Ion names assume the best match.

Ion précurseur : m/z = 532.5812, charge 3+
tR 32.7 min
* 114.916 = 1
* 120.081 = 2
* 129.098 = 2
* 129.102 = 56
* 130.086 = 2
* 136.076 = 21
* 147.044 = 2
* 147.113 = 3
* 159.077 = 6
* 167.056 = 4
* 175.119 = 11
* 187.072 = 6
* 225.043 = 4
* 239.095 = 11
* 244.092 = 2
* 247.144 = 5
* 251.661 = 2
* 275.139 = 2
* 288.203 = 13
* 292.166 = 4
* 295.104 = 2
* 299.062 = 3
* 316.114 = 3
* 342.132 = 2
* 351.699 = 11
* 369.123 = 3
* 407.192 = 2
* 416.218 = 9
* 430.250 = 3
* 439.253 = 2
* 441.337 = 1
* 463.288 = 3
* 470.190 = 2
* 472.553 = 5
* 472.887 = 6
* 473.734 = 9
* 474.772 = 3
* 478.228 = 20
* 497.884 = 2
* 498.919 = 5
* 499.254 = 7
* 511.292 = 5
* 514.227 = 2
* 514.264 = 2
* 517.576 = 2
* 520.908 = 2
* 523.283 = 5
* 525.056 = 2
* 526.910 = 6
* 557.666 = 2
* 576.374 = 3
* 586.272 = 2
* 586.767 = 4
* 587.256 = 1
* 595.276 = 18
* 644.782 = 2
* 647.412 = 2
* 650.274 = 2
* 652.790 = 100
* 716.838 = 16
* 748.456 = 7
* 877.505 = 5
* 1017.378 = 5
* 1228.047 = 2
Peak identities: 175.119 (y1 +R) | 288.203 (y2 +I) | 351.699 (y5++ +ERE) | 416.218 (y6++ +E) | 473.734 (y7++ +D) | 595.276 (y9++ +QD) | 652.790 (y10++ +D) | 716.838 (y11++ +K) | 478.228 (y11+++) | 292.166 (b2 +YK) | 407.192 (b3 +D) | 650.274 (b5 +QD) | 586.272 (y9-H2O++) | 586.767 (y9-NH3++) | 275.139 (b2-NH3) | 526.910 (precursor-NH3+++) | 244.092 (internal DQ) | 136.076 (imm Y)
Best hit: YKDQDDEEREIR
Reliability: 0.99
Molecular formula: C65H102N20O27
Calculated mass: 1594.7223 Da
Share of listed intensity explained: 55%
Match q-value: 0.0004
Order not fixed by the main ion series: Q4-D5, E8-E10

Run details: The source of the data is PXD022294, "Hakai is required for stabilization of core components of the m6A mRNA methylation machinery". The sample is from Drosophila melanogaster. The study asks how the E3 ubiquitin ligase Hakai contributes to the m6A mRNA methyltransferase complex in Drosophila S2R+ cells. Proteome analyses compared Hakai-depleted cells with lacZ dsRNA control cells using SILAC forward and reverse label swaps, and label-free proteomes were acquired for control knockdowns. The digest was prepared with trypsin. Acquired on Q Exactive Plus with HCD.